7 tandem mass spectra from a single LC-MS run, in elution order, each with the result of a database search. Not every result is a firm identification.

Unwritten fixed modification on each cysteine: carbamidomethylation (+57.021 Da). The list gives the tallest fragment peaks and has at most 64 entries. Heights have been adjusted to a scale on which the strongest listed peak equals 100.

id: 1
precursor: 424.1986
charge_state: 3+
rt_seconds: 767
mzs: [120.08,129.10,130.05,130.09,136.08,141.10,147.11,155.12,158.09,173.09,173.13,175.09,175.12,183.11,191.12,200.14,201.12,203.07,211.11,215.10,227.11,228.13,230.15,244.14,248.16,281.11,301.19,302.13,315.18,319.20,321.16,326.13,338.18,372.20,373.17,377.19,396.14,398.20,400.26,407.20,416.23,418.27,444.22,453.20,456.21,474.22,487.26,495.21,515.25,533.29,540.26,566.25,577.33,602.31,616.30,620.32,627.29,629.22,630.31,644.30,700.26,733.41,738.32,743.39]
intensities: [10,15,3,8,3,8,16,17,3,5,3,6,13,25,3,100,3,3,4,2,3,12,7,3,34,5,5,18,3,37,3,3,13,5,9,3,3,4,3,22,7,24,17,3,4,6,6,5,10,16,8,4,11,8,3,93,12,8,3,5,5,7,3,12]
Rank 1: SRAEAESW(ox)YR
Estimated confidence: tentative, 40%
Competing matches: something else, tentative, 60%
Precursor neutral mass: 1269.574 Da
Peak assignments: 136.08 imm Y | 158.09 b3²⁺ | 175.12 y1 | 227.11 b2-NH3 | 244.14 b2 | 315.18 b3 | 321.16 y2-NH3 | 338.18 y2 | 416.23 a4 | 444.22 b4 | 487.26 a5 | 515.25 b5 | 540.26 y3 | 616.30 a6 | 627.29 y4 | 644.30 b6 | 738.32 y5-H2O

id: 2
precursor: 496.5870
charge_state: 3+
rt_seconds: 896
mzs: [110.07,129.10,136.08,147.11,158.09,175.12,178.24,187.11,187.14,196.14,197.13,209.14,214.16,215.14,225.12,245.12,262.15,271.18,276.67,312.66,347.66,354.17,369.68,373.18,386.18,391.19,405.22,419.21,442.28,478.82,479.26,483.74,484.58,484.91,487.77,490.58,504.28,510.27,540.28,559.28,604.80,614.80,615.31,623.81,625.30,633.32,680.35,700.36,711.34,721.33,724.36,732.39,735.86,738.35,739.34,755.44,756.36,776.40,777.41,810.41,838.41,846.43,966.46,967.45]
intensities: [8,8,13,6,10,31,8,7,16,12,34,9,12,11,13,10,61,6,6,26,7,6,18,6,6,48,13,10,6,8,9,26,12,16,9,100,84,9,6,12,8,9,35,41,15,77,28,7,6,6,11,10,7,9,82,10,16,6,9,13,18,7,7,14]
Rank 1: QLERE(me)NAELESR
Estimated confidence: leaning, 80%
Competing matches: something else, doubtful, 20%
Precursor neutral mass: 1486.739 Da
Peak assignments: 158.09 y1-NH3 | 175.12 y1 | 214.16 a2 | 225.12 b2-NH3 | 245.12 y2-NH3 | 262.15 y2 | 354.17 b3-NH3 | 373.18 y3-H2O | 391.19 y3 | 419.21 b7-H2O²⁺ | 483.74 b8-H2O²⁺ | 490.58 p-H2O³⁺ | 504.28 y4 | 510.27 b4-NH3 | 540.28 b9-H2O²⁺ | 559.28 y9²⁺ | 604.80 b10-H2O²⁺ | 614.80 y10-H2O²⁺ | 615.31 y5-H2O | 623.81 y10²⁺ | 633.32 y5 | 680.35 y11²⁺ | 838.41 b7-NH3 | 966.46 b8-H2O | 967.45 b8-NH3

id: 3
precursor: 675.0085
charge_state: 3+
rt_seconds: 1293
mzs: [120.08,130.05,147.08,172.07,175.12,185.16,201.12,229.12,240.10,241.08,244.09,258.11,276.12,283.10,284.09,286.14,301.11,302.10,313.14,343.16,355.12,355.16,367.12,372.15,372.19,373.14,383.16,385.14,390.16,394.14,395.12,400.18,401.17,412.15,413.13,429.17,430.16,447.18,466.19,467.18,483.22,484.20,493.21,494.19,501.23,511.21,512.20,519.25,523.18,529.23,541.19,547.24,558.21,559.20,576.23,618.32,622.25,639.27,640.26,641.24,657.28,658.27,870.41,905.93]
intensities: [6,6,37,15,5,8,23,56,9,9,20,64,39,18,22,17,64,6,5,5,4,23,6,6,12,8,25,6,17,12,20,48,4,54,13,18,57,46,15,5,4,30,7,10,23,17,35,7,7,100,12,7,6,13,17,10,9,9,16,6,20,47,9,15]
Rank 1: VLN(deam)ETRSQYEALVETNR
Estimated confidence: doubtful, 25%
Competing matches: VLNETRSQ(deam)YEALVETNR, doubtful, 10%; something else, leaning, 65%
Positional isomers that this scan does not fully resolve.
Precursor neutral mass: 2022.004 Da
Peak assignments for the first candidate: 175.12 y1 | 185.16 a2 | 519.25 y4 | 618.32 y5 | 905.93 y15²⁺

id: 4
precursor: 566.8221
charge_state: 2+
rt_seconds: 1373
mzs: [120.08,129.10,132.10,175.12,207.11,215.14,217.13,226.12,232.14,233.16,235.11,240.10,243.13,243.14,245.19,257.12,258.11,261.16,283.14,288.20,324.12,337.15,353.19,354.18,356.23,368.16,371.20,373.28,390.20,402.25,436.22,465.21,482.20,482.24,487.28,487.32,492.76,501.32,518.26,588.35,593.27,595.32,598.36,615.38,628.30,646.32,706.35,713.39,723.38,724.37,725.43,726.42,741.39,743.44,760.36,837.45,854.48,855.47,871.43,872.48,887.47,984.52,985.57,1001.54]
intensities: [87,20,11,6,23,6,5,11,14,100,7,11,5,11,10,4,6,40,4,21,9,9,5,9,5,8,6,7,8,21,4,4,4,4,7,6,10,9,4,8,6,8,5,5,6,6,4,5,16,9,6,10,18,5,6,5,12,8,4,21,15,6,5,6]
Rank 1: FLEQQNKLL
Estimated confidence: fairly confident, 90%
Competing matches: FLEQQNKIL, doubtful, 5%
These differ only by I and L, which have the same mass.
PTMs: none; Molecular formula: C52H85N13O15; Mass error: +0.7 ppm; Bond coverage: 8 of 8; Precursor neutral mass: 1131.630 Da
Peak assignments for the first candidate: 120.08 imm F | 132.10 y1 | 215.14 internal LE-CO | 233.16 a2 | 240.10 internal EQ-H2O | 243.13 internal LE | 243.14 internal NK | 245.19 y2 | 257.12 internal QQ | 258.11 internal EQ | 261.16 b2 | 356.23 internal NKL | 371.20 internal QNK | 373.28 y3 | 390.20 b3 | 436.22 b7-NH3²⁺ | 487.32 y4 | 492.76 b8-NH3²⁺ | 518.26 b4 | 598.36 y5-NH3 | 615.38 y5 | 628.30 b5-H2O | 646.32 b5 | 726.42 y6-NH3 | 743.44 y6 | 760.36 b6 | 854.48 y7-H2O | 855.47 y7-NH3 | 871.43 b7-NH3 | 872.48 y7 | 984.52 b8-NH3 | 985.57 y8 | 1001.54 b8

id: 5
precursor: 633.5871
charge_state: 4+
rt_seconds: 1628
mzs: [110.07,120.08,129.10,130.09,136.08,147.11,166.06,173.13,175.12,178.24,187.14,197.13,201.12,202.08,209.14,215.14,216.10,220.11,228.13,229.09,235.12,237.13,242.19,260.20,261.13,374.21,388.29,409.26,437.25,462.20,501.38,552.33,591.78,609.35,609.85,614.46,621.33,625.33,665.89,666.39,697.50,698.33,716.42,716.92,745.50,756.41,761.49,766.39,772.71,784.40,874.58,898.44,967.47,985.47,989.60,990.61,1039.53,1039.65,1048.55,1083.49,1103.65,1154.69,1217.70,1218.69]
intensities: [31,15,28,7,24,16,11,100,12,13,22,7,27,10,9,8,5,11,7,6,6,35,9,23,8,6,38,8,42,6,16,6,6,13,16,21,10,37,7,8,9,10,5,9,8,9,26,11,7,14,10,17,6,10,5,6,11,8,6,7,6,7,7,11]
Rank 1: SIVHPSYNSNTLNNDIM(ox)LIKLK via the M+1 peak
Estimated confidence: tentative, 50%
Competing matches: SIVHPSYNSN(deam)TLNNDIM(ox)LIKLK, tentative, 40%; something else, doubtful, 10%
Precursor neutral mass: 2530.319 Da (M+1 peak)
Peak assignments for the first candidate: 110.07 imm H | 129.10 y1-H2O | 130.09 y1-NH3 | 136.08 imm Y | 147.11 y1 | 173.13 a2 | 187.14 internal TL-CO | 197.13 internal TL-H2O | 201.12 b2 | 202.08 internal NS | 209.14 internal VH-CO | 215.14 internal TL | 216.10 internal NT | 228.13 internal LN | 229.09 internal NN | 235.12 internal HP | 237.13 internal VH | 242.19 y2-H2O | 260.20 y2 | 261.13 internal IM(ox) | 374.21 internal IM(ox)L | 388.29 y3 | 409.26 a4 | 437.25 b4 | 462.20 internal PSYN | 501.38 y4 | 552.33 y9²⁺ | 591.78 b11-H2O²⁺ | 609.35 y10²⁺ | 609.85 y10²⁺ M+1 | 614.46 y5 | 621.33 b6 | 665.89 y11²⁺ | 666.39 y11²⁺ M+1 | 697.50 y6-CH4SO | 716.42 y12²⁺ | 716.92 y12²⁺ M+1 | 761.49 y6 | 766.39 b7-H2O | 784.40 b7 | 874.58 y7 | 898.44 b8 | 967.47 b9-H2O | 985.47 b9 | 1039.65 y9-CH4SO | 1103.65 y9 | 1217.70 y10

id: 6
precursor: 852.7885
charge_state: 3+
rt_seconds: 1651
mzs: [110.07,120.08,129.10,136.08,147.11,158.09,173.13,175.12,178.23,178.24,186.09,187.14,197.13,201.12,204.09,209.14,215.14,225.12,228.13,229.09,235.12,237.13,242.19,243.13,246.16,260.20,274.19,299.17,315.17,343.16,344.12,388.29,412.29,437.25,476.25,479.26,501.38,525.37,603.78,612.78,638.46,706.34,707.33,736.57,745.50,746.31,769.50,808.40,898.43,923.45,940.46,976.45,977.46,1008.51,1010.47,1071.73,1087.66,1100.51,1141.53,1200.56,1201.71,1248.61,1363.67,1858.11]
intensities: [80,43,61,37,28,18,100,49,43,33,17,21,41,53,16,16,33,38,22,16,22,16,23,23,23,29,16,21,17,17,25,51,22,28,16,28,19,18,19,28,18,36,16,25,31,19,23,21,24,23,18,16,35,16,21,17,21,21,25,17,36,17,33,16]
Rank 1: (ac)-SIVHPSYNSNTLNNDIMLIKLK
Estimated confidence: leaning, 80%
Competing matches: something else, doubtful, 20%
Precursor neutral mass: 2555.344 Da
Peak assignments: 110.07 imm H | 129.10 y1-H2O | 136.08 imm Y | 147.11 y1 | 215.14 a2 | 225.12 b2-H2O | 242.19 y2-H2O | 243.13 b2 | 260.20 y2 | 343.16 internal NDI | 344.12 internal NND | 388.29 y3 | 479.26 b4 | 501.38 y4 | 612.78 b11-H2O²⁺ | 745.50 y6 | 808.40 b7-H2O | 940.46 b8 | 1087.66 y9 | 1141.53 b10 | 1201.71 y10

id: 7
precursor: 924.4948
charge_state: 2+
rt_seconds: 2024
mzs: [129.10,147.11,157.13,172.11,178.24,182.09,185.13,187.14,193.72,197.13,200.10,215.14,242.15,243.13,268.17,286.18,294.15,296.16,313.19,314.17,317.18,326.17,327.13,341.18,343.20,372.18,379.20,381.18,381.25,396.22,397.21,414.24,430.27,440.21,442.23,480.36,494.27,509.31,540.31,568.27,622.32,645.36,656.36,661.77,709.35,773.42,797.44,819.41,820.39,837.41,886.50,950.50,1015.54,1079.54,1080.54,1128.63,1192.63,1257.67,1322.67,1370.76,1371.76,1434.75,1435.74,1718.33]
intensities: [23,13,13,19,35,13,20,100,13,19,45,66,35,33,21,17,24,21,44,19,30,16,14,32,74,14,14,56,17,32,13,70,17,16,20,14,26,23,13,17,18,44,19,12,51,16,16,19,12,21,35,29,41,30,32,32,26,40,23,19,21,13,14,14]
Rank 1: TLQALEIELQSQLAM(diox)K
Estimated confidence: fairly confident, 90%
PTMs: dioxidation on M15; Molecular formula: C79H138N20O28S; Mass error: +2.2 ppm; Bond coverage: 12 of 15; Precursor neutral mass: 1846.975 Da
Peak assignments: 129.10 y1-H2O | 147.11 y1 | 157.13 internal AL-CO | 172.11 internal QA-CO | 185.13 internal AL | 187.14 a2 | 197.13 b2-H2O | 200.10 internal QA | 215.14 b2 | 242.15 internal LQ | 243.13 internal LE | 296.16 internal ALE-H2O | 313.19 internal LQA | 314.17 internal ALE | 326.17 b3-NH3 | 343.20 b3 | 372.18 internal EIE | 381.18 y3 | 396.22 b4-H2O | 397.21 b4-NH3 | 414.24 b4 | 442.23 internal QALE | 494.27 y4 | 509.31 b5-H2O | 622.32 y5 | 656.36 b6 | 709.35 y6 | 819.41 y7-H2O | 820.39 y7-NH3 | 837.41 y7 | 950.50 y8 | 1079.54 y9 | 1080.54 y9 M+1 | 1192.63 y10 | 1434.75 y12

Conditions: The specimen is from Homo sapiens. Sample conditions: material: EGFR immunoprecipitate from colorectal cancer cells (in-gel digest); extract: EGFR immunoprecipitation, ~170 kDa gel band. Protein cleavage by trypsin. Precursors were fragmented using HCD; instrument: Orbitrap Fusion.